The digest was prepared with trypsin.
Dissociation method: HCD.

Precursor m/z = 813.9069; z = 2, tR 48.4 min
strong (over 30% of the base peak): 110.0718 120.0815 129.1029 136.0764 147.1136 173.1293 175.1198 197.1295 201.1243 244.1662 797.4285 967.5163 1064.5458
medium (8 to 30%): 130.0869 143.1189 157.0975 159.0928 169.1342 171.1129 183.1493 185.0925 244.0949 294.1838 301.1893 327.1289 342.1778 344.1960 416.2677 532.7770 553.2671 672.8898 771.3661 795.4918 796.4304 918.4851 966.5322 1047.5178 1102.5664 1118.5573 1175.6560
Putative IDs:
- SISSSTPPYDLNAFK - 0.70
Measured neutral mass: 1625.799 Da
Peaks accounted for:
147.1136  y1
294.1838  y2
1064.5458  y9
532.7770  y9²⁺
201.1243  b2
129.1029  y1-H2O
130.0869  y1-NH3
1047.5178  y9-NH3
173.1293  a2
120.0815  imm(F)
136.0764  imm(Y)